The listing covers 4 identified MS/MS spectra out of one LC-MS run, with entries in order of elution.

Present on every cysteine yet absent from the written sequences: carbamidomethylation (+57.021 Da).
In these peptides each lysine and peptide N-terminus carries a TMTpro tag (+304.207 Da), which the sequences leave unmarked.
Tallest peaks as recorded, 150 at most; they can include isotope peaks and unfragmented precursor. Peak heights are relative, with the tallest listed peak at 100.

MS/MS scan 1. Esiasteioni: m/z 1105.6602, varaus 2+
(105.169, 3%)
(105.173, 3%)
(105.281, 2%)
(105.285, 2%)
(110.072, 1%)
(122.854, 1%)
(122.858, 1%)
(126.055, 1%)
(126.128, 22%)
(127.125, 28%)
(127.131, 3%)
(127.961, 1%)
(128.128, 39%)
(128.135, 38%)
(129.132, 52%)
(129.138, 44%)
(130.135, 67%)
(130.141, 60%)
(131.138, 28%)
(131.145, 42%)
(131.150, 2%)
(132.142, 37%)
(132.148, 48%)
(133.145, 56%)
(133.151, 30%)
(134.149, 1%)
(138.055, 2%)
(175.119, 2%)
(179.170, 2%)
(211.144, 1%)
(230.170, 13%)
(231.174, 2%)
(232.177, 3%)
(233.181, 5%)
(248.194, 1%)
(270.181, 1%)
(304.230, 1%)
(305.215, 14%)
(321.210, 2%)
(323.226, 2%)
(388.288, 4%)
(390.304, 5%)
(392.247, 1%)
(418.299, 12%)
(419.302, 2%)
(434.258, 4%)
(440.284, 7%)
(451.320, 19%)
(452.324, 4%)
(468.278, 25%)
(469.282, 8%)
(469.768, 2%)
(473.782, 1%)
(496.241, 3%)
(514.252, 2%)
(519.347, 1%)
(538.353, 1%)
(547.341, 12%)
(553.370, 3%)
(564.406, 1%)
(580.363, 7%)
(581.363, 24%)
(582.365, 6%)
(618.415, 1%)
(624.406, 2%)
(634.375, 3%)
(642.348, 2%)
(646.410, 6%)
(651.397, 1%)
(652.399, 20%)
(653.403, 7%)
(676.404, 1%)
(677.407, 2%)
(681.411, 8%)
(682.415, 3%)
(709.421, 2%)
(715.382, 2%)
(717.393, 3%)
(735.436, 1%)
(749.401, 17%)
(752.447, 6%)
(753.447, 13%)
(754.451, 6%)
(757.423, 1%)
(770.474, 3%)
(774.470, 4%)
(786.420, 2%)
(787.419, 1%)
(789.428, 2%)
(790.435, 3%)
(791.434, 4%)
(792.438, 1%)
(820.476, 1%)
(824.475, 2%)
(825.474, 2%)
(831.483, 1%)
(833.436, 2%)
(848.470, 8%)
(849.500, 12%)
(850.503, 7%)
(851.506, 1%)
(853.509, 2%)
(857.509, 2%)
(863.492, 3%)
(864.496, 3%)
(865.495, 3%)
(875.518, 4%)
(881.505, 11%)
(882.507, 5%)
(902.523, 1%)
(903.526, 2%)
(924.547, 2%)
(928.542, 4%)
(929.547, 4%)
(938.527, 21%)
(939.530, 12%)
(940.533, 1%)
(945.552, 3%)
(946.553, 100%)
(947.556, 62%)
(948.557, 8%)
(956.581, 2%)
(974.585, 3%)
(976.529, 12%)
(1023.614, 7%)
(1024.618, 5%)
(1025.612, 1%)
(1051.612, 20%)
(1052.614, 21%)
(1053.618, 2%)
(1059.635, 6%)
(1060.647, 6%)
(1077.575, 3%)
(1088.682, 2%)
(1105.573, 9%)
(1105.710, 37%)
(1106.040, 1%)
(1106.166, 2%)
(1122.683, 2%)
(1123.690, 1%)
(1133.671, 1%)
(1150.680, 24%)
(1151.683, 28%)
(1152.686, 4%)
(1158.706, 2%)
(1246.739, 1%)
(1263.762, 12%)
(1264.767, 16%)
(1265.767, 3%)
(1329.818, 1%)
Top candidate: YLATQGIVIPPATEK isolated at M+1 (99%)
Observed mass: 2209.306 Da (M+1 peak)
Identified fragments: 946.553 [y6]; 130.135 [tag reporter]; 947.556 [y6 iso1]; 130.141 [tag reporter]; 133.145 [tag reporter]; 129.132 [tag reporter]; 132.148 [tag reporter]; 129.138 [tag reporter]; 131.145 [tag reporter]; 128.128 [tag reporter]; 128.135 [tag reporter]; 132.142 [tag reporter]; 133.151 [tag reporter]; 127.125 [tag reporter]; 131.138 [tag reporter]; 1151.683 [b8 iso1]; 468.278 [b1]; 581.363 [b2]; 1150.680 [b8]; 126.128 [tag reporter]; 1052.614 [b7 iso1]; 938.527 [b6]; 652.399 [b3]; 1051.612 [b7]; 451.320 [y1]; 1264.767 [b9 iso1]; 305.215 [cleaved tag]; 753.447 [b4]; 849.500 [y5]; 939.530 [b6 iso1]; 1263.762 [b9]; 881.505 [b5]; 681.411 [y3]; 948.557 [y6 iso2]; 469.282 [b1 iso1]; 653.403 [b3 iso1]; 440.284 [a1]; 1023.614 [a7]; 580.363 [y2]; 850.503 [y5 iso1]; 1060.647 [y7 iso1]; 1059.635 [y7]; 582.365 [b2 iso1]; 752.447 [y4]; 754.451 [b4 iso1]; 1024.618 [a7 iso1]; 882.507 [b5 iso1]; 452.324 [y1 iso1]; 928.542 [y6-H2O]; 1152.686 [b8 iso2]; 929.547 [y6-H2O iso1]; 496.241 [internal-PPATE]; 863.492 [b5-H2O]; 553.370 [a2]; 682.415 [y3 iso1]; 1265.767 [b9 iso2]; 865.495 [b5-H2O iso2]; 864.496 [b5-H2O iso1]; 127.131 [tag reporter]; 1122.683 [a8]; 853.509 [a5]; 1053.618 [b7 iso2]; 624.406 [a3]; 1158.706 [y8]; 131.150 [tag reporter]; 1246.739 [b9-NH3]; 270.181 [internal-GIV]; 940.533 [b6 iso2]; 735.436 [b4-H2O]; 851.506 [y5 iso2]; 831.483 [y5-H2O]; 1123.690 [a8 iso1]; 134.149 [tag reporter]; 211.144 [internal-IP]

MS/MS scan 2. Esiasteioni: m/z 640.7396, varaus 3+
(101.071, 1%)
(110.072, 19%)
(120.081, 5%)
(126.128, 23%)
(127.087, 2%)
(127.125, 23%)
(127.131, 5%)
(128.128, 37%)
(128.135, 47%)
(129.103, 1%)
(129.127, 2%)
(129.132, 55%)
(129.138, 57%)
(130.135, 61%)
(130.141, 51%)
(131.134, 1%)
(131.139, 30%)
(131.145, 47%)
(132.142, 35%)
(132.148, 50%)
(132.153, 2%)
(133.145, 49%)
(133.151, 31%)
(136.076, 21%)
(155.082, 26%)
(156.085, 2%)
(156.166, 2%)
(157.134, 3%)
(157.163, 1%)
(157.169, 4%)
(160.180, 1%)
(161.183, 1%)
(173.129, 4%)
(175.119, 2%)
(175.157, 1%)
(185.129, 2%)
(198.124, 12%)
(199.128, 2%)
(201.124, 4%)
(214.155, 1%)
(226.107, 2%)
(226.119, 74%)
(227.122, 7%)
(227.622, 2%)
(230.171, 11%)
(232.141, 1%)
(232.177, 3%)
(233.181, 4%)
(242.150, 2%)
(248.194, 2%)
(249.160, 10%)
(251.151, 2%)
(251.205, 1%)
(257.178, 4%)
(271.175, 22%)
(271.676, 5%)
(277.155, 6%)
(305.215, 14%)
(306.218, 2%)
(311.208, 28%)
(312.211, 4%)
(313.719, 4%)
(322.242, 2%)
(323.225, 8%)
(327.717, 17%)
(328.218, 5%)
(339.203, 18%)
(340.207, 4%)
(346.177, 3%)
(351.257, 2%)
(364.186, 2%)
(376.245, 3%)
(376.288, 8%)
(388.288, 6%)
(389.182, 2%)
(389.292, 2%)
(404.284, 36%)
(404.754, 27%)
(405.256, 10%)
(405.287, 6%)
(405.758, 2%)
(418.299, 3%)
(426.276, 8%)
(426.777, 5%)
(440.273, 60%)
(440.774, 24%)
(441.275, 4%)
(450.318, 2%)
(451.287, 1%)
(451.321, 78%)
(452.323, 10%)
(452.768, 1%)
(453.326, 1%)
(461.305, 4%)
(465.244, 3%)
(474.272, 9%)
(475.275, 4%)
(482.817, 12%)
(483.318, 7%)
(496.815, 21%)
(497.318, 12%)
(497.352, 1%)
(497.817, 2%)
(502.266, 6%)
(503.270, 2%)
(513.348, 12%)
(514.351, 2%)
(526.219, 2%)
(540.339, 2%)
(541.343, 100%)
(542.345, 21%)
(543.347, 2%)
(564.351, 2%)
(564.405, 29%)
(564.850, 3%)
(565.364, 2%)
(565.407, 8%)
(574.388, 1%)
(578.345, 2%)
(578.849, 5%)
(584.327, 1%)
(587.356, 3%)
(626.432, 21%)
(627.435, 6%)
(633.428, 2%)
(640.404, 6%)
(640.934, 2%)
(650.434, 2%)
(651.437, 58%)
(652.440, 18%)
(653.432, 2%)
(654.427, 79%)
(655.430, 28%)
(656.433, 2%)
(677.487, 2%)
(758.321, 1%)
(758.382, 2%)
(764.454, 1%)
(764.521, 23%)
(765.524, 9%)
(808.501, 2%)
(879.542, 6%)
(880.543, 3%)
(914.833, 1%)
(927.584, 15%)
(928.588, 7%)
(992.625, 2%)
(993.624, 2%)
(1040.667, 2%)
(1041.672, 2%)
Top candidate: VHIPGAIYLSIK isolated at M+1 (99%)
Observed mass: 1919.197 Da (M+1 peak)
Identified fragments: 541.343 [b2]; 654.427 [b3]; 451.321 [y1]; 226.119 [internal-PGA]; 130.135 [tag reporter]; 440.273 [b6(2+)]; 651.437 [y3]; 129.138 [tag reporter]; 129.132 [tag reporter]; 130.141 [tag reporter]; 132.148 [tag reporter]; 133.145 [tag reporter]; 128.135 [tag reporter]; 131.145 [tag reporter]; 128.128 [tag reporter]; 404.284 [b1]; 132.142 [tag reporter]; 133.151 [tag reporter]; 131.139 [tag reporter]; 564.405 [y2]; 655.430 [b3 iso1]; 404.754 [b5(2+)]; 155.082 [internal-PG]; 440.774 [b6(2+) iso1]; 127.125 [tag reporter]; 126.128 [tag reporter]; 764.521 [y4]; 271.175 [b2(2+)]; 626.432 [a3]; 496.815 [b7(2+)]; 542.345 [b2 iso1]; 136.076 [imm Y]; 110.072 [imm H]; 339.203 [internal-IPGA]; 652.440 [y3 iso1]; 327.717 [b3(2+)]; 927.584 [y5]; 305.215 [cleaved tag]; 497.318 [b7(2+) iso1]; 513.348 [a2]; 452.323 [y1 iso1]; 249.160 [internal-IY-CO]; 405.256 [b5(2+) iso1]; 765.524 [y4 iso1]; 565.407 [y2 iso1]; 376.288 [a1]; 928.588 [y5 iso1]; 227.122 [internal-PGA iso1]; 502.266 [internal-PGAIY]; 627.435 [a3 iso1]; 277.155 [internal-IY]; 879.542 [b6]; 405.287 [b1 iso1]; 640.404 [prec(3+)]; 328.218 [b3(2+) iso1]; 271.676 [b2(2+) iso1]; 578.849 [b8(2+) iso1]; 127.131 [tag reporter]; 340.207 [internal-IPGA iso1]; 173.129 [internal-LS-CO]; 201.124 [internal-LS]; 441.275 [b6(2+) iso2]; 880.543 [b6 iso1]; 346.177 [internal-YLS-H2O]; 157.134 [internal-AI-CO]; 376.245 [b4(2+)]; 992.625 [b7]; 993.624 [b7 iso1]; 1041.672 [y6 iso1]; 578.345 [b8(2+)]; 543.347 [b2 iso2]; 405.758 [b5(2+) iso2]; 808.501 [b5]; 514.351 [a2 iso1]; 1040.667 [y6]; 132.153 [tag reporter]; 242.150 [internal-GAI]; 656.433 [b3 iso2]; 306.218 [cleaved tag iso1]; 251.151 [internal-HI]; 127.087 [internal-PG-CO]; 364.186 [internal-YLS]; 633.428 [y3-H2O]; 497.817 [b7(2+) iso2]; 129.127 [tag reporter]; 503.270 [internal-PGAIY iso1]; 185.129 [internal-AI]; 156.085 [internal-PG iso1]; 131.134 [tag reporter]; 453.326 [y1 iso2]

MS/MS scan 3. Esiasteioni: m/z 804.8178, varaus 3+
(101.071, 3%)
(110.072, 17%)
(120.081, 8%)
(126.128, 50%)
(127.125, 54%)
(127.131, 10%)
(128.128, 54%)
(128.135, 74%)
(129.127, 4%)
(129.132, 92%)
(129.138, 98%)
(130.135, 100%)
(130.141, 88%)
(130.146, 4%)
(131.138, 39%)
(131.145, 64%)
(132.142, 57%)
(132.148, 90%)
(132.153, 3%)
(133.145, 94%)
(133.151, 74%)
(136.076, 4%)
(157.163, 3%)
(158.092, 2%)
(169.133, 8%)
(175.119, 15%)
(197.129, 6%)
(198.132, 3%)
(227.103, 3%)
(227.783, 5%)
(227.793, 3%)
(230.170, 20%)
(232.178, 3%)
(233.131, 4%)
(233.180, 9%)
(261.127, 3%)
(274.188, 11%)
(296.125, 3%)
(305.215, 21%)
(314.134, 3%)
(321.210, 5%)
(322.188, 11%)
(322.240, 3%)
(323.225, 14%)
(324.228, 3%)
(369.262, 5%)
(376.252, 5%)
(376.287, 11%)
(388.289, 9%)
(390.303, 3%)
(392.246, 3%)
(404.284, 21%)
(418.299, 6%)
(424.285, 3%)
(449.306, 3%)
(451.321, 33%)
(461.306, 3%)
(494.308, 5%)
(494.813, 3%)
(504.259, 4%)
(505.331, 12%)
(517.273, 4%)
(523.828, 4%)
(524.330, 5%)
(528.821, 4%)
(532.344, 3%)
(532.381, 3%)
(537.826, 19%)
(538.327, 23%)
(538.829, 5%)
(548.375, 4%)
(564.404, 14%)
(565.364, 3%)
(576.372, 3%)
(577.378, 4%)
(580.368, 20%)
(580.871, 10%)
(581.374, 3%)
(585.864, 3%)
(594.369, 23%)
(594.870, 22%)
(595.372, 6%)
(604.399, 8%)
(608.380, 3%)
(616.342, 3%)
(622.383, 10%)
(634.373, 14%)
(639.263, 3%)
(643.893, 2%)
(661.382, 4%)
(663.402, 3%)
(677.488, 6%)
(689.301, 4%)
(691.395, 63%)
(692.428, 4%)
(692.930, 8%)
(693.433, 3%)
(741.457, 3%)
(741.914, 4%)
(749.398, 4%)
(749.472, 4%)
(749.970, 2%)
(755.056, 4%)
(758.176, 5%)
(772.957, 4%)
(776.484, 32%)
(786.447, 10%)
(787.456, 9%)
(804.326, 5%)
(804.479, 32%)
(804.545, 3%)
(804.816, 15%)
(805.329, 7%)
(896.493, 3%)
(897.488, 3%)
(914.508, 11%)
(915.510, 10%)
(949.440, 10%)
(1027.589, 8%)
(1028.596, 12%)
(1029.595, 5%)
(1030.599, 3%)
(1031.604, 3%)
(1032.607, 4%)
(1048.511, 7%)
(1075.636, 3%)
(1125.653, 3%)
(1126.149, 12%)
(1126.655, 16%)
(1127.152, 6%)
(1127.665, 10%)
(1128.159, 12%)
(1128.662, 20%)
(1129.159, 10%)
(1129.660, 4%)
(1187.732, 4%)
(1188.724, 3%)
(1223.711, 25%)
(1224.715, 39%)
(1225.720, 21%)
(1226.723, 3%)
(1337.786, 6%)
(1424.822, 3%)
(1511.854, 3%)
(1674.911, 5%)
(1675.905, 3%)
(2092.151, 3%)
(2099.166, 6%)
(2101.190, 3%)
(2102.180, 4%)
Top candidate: KYSSIPVIQGIVNEVR isolated at M+2 (99%)
Observed mass: 2411.432 Da (M+2 peak)
Identified fragments: 130.135 [tag reporter]; 129.138 [tag reporter]; 133.145 [tag reporter]; 129.132 [tag reporter]; 132.148 [tag reporter]; 130.141 [tag reporter]; 133.151 [tag reporter]; 128.135 [tag reporter]; 131.145 [tag reporter]; 132.142 [tag reporter]; 127.125 [tag reporter]; 128.128 [tag reporter]; 126.128 [tag reporter]; 1224.715 [y11 iso1]; 131.138 [tag reporter]; 1223.711 [y11]; 538.327 [b4(2+) iso1]; 594.369 [b5(2+)]; 594.870 [b5(2+) iso1]; 305.215 [cleaved tag]; 1225.720 [y11 iso2]; 537.826 [b4(2+)]; 175.119 [y1]; 1028.596 [y9 iso1]; 274.188 [y2]; 914.508 [y8]; 127.131 [tag reporter]; 786.447 [y7]; 915.510 [y8 iso1]; 787.456 [y7 iso1]; 1027.589 [y9]; 692.930 [b7(2+) iso1]; 595.372 [b5(2+) iso2]; 538.829 [b4(2+) iso2]; 494.308 [b3(2+)]; 369.262 [b1(2+)]; 1029.595 [y9 iso2]; 528.821 [b4-H2O(2+)]; 692.428 [b7(2+)]; 1187.732 [b5]; 130.146 [tag reporter]; 136.076 [imm Y]; 129.127 [tag reporter]; 517.273 [y4]; 132.153 [tag reporter]; 1030.599 [y9 iso3]; 1226.723 [y11 iso3]; 616.342 [y5]; 693.433 [b7(2+) iso2]; 608.380 [internal-PVIQGI]; 101.071 [imm Q]; 896.493 [y8-H2O]; 494.813 [b3(2+) iso1]; 158.092 [y1-NH3]

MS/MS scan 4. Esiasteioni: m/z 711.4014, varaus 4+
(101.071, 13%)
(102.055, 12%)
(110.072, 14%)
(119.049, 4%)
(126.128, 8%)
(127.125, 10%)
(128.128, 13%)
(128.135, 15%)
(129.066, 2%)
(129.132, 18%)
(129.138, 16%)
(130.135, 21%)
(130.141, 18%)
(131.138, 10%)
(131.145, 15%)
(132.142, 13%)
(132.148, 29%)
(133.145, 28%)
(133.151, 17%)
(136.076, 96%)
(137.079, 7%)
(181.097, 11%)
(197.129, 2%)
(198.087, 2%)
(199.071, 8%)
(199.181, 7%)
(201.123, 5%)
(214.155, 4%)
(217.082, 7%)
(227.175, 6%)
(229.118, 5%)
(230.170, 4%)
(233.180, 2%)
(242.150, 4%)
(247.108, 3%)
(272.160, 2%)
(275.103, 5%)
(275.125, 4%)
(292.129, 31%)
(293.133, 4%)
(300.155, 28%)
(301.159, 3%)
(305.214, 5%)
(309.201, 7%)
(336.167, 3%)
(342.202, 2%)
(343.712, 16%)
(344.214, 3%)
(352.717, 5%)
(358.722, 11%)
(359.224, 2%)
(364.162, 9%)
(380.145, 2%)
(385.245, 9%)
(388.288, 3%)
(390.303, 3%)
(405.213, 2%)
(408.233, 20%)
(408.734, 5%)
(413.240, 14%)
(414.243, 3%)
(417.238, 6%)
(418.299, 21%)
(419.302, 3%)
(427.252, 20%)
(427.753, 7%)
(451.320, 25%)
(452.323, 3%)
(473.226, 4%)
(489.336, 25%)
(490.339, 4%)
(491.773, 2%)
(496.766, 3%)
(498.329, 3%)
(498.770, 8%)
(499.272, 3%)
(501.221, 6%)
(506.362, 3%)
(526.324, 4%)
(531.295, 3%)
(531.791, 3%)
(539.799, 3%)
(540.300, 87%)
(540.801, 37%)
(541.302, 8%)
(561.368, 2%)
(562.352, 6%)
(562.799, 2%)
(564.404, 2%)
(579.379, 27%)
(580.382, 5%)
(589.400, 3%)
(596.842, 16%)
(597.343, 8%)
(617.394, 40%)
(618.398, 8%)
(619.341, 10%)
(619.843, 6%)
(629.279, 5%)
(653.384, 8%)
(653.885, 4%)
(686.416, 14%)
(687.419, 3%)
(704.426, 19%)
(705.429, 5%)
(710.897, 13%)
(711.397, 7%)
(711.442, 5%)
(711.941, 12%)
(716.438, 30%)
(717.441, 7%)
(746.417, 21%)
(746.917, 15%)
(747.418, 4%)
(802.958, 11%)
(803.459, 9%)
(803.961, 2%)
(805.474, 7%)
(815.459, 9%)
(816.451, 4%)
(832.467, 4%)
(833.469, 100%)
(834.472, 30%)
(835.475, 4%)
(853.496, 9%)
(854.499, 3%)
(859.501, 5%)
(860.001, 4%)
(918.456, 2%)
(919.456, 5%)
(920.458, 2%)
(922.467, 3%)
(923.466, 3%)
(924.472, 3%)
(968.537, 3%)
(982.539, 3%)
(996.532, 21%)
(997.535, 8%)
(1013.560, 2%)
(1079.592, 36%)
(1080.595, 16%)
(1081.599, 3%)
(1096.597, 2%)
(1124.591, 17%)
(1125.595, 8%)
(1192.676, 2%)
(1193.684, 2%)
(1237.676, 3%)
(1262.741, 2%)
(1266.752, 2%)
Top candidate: LAQSEYQLLADIIPEHHQK isolated at M+1 (99%)
Observed mass: 2841.576 Da (M+1 peak)
Identified fragments: 833.469 [b5]; 136.076 [imm Y]; 540.300 [y6(2+)]; 617.394 [b3]; 540.801 [y6(2+) iso1]; 1079.592 [y6]; 292.129 [internal-YQ]; 716.438 [y3]; 834.472 [b5 iso1]; 132.148 [tag reporter]; 300.155 [internal-LAD]; 133.145 [tag reporter]; 579.379 [y2]; 489.336 [b2]; 451.320 [y1]; 746.417 [y10(2+)]; 130.135 [tag reporter]; 418.299 [b1]; 996.532 [b6]; 427.252 [y4(2+)]; 704.426 [b4]; 129.132 [tag reporter]; 130.141 [tag reporter]; 133.151 [tag reporter]; 1124.591 [b7]; 596.842 [y7(2+)]; 129.138 [tag reporter]; 1080.595 [y6 iso1]; 746.917 [y10(2+) iso1]; 131.145 [tag reporter]; 128.135 [tag reporter]; 413.240 [internal-LLAD]; 110.072 [imm H]; 686.416 [b4-H2O]; 101.071 [imm Q]; 128.128 [tag reporter]; 132.142 [tag reporter]; 102.055 [imm E]; 802.958 [y11(2+)]; 358.722 [y3(2+)]; 127.125 [tag reporter]; 131.138 [tag reporter]; 815.459 [b5-H2O]; 364.162 [internal-PEH]; 803.459 [y11(2+) iso1]; 853.496 [y4]; 199.071 [internal-SE-H2O]; 997.535 [b6 iso1]; 653.384 [y8(2+)]; 126.128 [tag reporter]; 597.343 [y7(2+) iso1]; 1125.595 [b7 iso1]; 618.398 [b3 iso1]; 541.302 [y6(2+) iso2]; 199.181 [internal-LL-CO]; 717.441 [y3 iso1]; 805.474 [a5]; 217.082 [internal-SE]; 137.079 [imm Y iso1]; 427.753 [y4(2+) iso1]; 227.175 [internal-LL]; 562.352 [y2-NH3]; 501.221 [internal-PEHH]; 305.214 [cleaved tag]; 859.501 [y12(2+)]; 629.279 [internal-PEHHQ]; 201.123 [internal-DI-CO]; 705.429 [b4 iso1]; 580.382 [y2 iso1]; 229.118 [internal-DI]; 653.885 [y8(2+) iso1]; 214.155 [internal-QL-CO]; 835.475 [b5 iso2]; 747.418 [y10(2+) iso2]; 293.133 [internal-YQ iso1]; 275.125 [internal-HH]; 490.339 [b2 iso1]; 242.150 [internal-QL]; 860.001 [y12(2+) iso1]; 301.159 [internal-LAD iso1]; 687.419 [b4-H2O iso1]; 968.537 [a6]; 531.295 [y6-H2O(2+)]; 452.323 [y1 iso1]; 390.303 [a1]; 982.539 [y5]; 854.499 [y4 iso1]; 1237.676 [b8]; 1081.599 [y6 iso2]; 589.400 [a3]; 414.243 [internal-LLAD iso1]; 419.302 [b1 iso1]; 359.224 [y3(2+) iso1]; 561.368 [y2-H2O]; 380.145 [internal-SEY]; 803.961 [y11(2+) iso2]; 1192.676 [y7]; 342.202 [internal-DII]; 405.213 [internal-YQL]; 491.773 [y5(2+)]; 1096.597 [a7]; 1193.684 [y7 iso1]

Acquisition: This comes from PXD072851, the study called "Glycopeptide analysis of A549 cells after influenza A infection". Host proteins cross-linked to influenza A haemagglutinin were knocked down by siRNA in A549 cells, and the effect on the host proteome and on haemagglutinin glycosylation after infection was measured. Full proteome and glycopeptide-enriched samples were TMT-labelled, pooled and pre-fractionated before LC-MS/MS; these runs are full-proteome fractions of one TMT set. Proteins were subjected to digestion with trypsin. The fragmentation method was HCD.